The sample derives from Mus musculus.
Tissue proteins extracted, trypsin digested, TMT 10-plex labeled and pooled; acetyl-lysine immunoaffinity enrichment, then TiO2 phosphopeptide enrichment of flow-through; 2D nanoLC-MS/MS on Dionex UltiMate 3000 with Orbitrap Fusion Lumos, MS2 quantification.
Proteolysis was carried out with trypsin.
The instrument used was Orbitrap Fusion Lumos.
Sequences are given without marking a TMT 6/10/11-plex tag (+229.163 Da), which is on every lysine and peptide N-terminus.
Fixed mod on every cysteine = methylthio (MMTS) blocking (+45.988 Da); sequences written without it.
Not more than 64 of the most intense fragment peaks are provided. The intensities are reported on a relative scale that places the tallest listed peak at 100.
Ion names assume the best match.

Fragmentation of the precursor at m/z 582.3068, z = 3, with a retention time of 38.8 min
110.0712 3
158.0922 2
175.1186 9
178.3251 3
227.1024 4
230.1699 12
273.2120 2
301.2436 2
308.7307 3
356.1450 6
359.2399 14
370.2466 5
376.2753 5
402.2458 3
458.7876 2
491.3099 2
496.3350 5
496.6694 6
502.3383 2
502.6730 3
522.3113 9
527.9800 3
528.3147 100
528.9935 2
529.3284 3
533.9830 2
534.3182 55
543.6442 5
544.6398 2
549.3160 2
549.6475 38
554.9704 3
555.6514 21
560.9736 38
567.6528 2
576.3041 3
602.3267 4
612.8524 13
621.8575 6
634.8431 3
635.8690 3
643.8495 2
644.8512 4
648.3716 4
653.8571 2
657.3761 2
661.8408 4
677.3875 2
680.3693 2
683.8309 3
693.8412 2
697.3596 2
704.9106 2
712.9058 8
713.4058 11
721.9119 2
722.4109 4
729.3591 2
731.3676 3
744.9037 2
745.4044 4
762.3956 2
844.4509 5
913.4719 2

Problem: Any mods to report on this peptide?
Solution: Yes, this peptide carries oxidation on M1 and phosphorylation on S3.

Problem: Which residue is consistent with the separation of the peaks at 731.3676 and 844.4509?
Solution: The distance between the peaks is 113.0833, which fits the residue mass of leucine or isoleucine (L/I), 113.0841.

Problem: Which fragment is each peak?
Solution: {"158.0922": "y1-NH3", "175.1186": "y1", "230.1699": "intact tag", "359.2399": "y3", "402.2458": "b3-H3PO4++", "458.7876": "b4-H3PO4++", "549.6475": "prec-H3PO4+++", "560.9736": "prec-CH4SO+++", "576.3041": "prec-H2O+++", "602.3267": "y5", "635.8690": "y9-H3PO4++", "644.8512": "b7-H3PO4++", "680.3693": "b8-H3PO4++", "693.8412": "b7++", "729.3591": "b8++", "731.3676": "y6", "844.4509": "y7", "913.4719": "y8-H3PO4"}

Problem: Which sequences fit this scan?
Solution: M(ox)KS(ph)LEQDALR, secure

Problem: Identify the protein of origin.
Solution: Protein scribble homolog (Scrib, Q80U72), residues 1516 to 1525.

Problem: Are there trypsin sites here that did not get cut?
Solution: Missed sites: 1, after K2.

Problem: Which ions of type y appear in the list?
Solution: y1, y3, y5, y6 and y7.